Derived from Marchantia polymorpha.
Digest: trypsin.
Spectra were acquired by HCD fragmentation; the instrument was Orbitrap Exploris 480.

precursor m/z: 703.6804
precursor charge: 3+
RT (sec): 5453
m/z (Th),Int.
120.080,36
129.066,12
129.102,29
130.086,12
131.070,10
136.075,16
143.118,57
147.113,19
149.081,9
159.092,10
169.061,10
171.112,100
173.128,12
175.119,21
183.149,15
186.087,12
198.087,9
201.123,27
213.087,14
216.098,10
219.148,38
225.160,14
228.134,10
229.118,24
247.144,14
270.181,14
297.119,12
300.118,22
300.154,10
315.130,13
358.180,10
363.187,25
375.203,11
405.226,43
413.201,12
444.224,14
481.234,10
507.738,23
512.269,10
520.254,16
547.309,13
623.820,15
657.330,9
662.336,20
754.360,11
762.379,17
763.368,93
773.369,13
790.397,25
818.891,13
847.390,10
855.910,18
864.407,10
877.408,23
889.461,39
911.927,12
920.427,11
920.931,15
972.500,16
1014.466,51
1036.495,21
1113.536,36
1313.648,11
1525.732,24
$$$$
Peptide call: VAVEGQPDSIVHDIEN[Deamidated]MVR [very strong]
PTMs: deamidation on N16 | Formula: C89H145N25O32S | Error: -0.7 ppm | Matched intensity: 60% | Cleavages seen: 12 of 18 | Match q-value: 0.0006 | Observed mass: 2108.019 Da
What each peak is:
b2	171.112
y13^2+	763.368
a2	143.118
y8	1014.466
y3	405.226
y9	1113.536
int. SI	201.123
y13	1525.732
int. VE	229.118
y7	877.408
y8^2+	507.738
int. PDS	300.118
y1	175.119
y15^2+	855.910
y6	762.379
y4	520.254
y16^2+ iso1	920.931
int. PD	213.087
b3	270.181
y14-NH3^2+	818.891
int. EGQ	315.130
int. GQ	186.087
int. SI-CO	173.128
int. PDSI	413.201
int. EGQ-H2O	297.119
y16^2+	920.427
y13-H2O^2+	754.360
y11	1313.648
int. PDSIV	512.269
y15-NH3^2+	847.390
int. AVE	300.154
y11^2+	657.330